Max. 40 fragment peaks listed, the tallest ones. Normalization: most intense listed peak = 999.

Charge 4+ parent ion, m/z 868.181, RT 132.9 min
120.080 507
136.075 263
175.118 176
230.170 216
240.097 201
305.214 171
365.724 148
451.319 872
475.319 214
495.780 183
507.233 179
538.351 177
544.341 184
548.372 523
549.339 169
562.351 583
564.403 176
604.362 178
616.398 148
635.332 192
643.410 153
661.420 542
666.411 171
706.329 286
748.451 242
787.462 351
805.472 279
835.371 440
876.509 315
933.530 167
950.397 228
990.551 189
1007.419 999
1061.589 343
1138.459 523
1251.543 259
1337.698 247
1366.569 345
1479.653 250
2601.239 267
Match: (+304.21)-GLSVSGAGGAFEQQVAGAVLDLMGDEAQNMSR
Chance of being right: 99%
Modifications: a TMTpro tag on the N-terminus; Monoisotopic mass: 3468.6938 Da; Share of listed intensity explained: 68%; Bonds covered: 20 of 31; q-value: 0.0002; Observed mass: 3468.695 Da; Order not fixed by the main ion series: G1-L2, F11-E12, Q13-V19, A27-Q28, N29-S31
Fragment matches:
y1 175.118
y4 507.233
y6 706.329
y7 835.371
y8 950.397
y9 1007.419
y10 1138.459
y11 1251.543
y12 1366.569
y13 1479.653
b2 475.319
b3 562.351
b4 661.420
b5 748.451
b6 805.472
b7 876.509
b8 933.530
b9 990.551
b10 1061.589
b12 1337.698
b3-18 544.341
b4-18 643.410
b6-18 787.462
Imm-F 120.080
tag ion 305.214

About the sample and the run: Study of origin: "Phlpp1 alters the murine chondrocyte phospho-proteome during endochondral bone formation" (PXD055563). The sample originates from Mus musculus. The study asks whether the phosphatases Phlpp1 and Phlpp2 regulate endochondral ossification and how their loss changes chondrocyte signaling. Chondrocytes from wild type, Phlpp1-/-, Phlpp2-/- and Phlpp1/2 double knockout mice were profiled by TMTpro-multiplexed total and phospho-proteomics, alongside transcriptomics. Sample conditions: material: chondrocytes; extract: total protein (unenriched); fraction: 03. Enzymatic digestion was performed using trypsin. Spectra were acquired on Orbitrap Fusion Lumos.